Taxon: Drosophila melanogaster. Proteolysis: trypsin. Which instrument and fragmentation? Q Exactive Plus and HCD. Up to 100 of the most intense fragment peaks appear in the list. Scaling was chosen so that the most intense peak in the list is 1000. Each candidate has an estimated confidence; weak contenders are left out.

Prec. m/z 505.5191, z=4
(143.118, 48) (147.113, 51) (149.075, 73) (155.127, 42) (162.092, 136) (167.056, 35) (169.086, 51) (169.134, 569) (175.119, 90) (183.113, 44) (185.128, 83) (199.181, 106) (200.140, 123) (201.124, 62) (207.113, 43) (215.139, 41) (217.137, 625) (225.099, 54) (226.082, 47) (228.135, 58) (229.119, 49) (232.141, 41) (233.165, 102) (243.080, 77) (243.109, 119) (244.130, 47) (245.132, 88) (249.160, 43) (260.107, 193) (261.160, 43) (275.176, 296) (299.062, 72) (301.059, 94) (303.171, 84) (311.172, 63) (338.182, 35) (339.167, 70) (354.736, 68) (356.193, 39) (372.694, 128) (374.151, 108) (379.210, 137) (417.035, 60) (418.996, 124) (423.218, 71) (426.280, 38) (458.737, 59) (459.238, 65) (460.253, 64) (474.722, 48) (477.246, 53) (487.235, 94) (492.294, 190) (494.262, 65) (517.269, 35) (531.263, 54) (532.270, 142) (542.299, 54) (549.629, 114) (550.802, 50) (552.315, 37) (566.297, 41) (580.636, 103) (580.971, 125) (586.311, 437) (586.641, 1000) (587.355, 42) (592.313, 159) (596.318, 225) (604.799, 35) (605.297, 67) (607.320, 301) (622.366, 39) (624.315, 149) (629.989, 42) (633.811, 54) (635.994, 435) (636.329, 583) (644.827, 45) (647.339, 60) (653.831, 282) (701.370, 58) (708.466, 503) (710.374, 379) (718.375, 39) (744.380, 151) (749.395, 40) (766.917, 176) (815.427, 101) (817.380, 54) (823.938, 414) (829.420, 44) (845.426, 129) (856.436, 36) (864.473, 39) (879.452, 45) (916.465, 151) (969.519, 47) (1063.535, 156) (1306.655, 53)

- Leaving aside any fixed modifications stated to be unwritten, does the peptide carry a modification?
  Negative.

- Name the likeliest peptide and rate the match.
  IMQNIIDKFATHDIFGR, probability 0.99

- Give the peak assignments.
  y1 175.119; a2 217.137; y2 232.141; b2 245.132; internal QNI 356.193; y6 2+ 372.694; internal MQN 374.151; y3 379.210; y7 2+ 423.218; y8 2+ 458.737; a4 459.238; y16 4+ 477.246; b4 487.235; y4 492.294; y9 2+ 532.270; y14 3+ 549.629; y15 3+ 592.313; y10 2+ 596.318; y5 607.320; y16 3+ 635.994; y16 3+ iso1 636.329; y11-H2O 2+ 644.827; y11 2+ 653.831; y12-H2O 2+ 701.370; y12 2+ 710.374; y6 744.380; y13 2+ 766.917; y14-NH3 2+ 815.427; y14 2+ 823.938; y7 845.426; y15-NH3 2+ 879.452; y8 916.465; y9 1063.535; y11 1306.655